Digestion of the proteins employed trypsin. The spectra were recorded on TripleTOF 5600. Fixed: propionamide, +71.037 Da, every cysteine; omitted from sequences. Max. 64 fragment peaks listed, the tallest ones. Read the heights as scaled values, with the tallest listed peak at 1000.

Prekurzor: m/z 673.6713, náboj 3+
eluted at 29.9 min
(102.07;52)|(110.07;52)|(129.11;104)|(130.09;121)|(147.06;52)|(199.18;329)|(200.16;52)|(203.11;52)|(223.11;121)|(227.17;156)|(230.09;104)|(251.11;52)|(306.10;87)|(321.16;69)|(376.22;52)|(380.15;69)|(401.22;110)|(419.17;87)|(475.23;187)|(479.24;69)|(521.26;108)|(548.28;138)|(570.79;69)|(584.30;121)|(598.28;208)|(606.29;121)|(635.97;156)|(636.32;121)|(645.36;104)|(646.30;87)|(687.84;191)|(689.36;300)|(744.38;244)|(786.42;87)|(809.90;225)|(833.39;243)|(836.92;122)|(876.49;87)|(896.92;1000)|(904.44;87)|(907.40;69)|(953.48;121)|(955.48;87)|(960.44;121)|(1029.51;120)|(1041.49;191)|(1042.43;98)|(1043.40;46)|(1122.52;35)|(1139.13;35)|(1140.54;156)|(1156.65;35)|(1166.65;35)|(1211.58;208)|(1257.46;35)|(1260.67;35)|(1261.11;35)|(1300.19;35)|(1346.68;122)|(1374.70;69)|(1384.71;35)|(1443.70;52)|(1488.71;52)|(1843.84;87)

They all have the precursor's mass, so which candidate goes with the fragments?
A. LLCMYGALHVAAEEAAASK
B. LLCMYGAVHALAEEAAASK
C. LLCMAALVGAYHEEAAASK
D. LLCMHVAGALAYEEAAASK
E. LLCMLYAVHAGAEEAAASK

Candidate E. Matched b and y ions by option: 8 for A, 8 for B, 8 for C, 8 for D and 15 for E.

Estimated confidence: 0.99
Peaks accounted for:
376.22 y4
833.39 y9
904.44 y10
1041.49 y11
521.26 y11(2+)
570.79 y12(2+)
1211.58 y13
687.84 y14(2+)
744.38 y15(2+)
809.90 y16(2+)
896.92 y17(2+)
598.28 y17(3+)
953.48 y18(2+)
227.17 b2
401.22 b3
1443.70 b13
130.09 y1-NH3
199.18 a2
419.17 int LCM
110.07 imm(H)